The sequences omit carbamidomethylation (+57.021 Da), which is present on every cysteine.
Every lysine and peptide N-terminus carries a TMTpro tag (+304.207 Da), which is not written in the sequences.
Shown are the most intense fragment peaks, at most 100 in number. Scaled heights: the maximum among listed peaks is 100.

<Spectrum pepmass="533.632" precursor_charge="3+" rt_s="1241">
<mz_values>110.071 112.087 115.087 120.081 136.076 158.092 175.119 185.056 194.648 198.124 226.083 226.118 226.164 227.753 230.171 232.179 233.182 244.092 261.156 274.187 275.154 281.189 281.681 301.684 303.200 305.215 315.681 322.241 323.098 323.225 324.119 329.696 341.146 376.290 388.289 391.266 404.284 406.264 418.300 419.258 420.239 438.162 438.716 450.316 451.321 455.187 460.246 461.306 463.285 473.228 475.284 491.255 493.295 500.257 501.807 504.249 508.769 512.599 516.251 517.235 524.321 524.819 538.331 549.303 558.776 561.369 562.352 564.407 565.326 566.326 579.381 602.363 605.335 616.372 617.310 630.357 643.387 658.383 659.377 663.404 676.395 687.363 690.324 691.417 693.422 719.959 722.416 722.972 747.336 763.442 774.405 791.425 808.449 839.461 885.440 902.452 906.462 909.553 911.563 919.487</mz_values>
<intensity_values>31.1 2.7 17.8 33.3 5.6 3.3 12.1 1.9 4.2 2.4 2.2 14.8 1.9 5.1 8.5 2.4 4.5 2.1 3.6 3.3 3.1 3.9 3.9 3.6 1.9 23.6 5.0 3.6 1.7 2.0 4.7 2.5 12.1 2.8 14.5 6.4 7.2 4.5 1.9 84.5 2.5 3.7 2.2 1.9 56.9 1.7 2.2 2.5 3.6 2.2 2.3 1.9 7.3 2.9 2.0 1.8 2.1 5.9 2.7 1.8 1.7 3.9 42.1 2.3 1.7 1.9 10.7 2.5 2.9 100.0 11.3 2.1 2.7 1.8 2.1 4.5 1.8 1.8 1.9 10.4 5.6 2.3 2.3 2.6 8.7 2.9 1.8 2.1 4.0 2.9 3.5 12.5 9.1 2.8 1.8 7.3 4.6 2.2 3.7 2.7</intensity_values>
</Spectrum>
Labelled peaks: immonium F (120.081); internal PQ-CO (198.124); internal PQ (226.118); y1²⁺ (226.164); internal QD (244.092); y2-NH3²⁺ (281.681); whole tag (305.215); internal PQD (341.146); a1 (391.266); b1 (419.258); y1 (451.321); internal PQDN (455.187); y5-NH3²⁺ (460.246); y6-NH3²⁺ (508.769); a2 (538.331); b2-NH3 (549.303); y2-H2O (561.369); y2-NH3 (562.352); b2 (566.326); y2 (579.381); y3-NH3 (676.395); y3 (693.422); b4-NH3 (774.405); y4 (808.449); b5 (906.462); y5-NH3 (919.487)
First choice: NFPQDNQK (98%)
Elemental formula: C58[13C]14H113N15[15N]4O21
Calculated monoisotopic mass: 1597.8710 Da
Share of listed intensity explained: 59%
Cleavages seen: 6 of 7
Measured neutral mass: 1597.874 Da
Order not shown by the fragments: P3-Q4

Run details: Species of origin: Homo sapiens. For digestion, trypsin was used. The peptide ions were fragmented by HCD.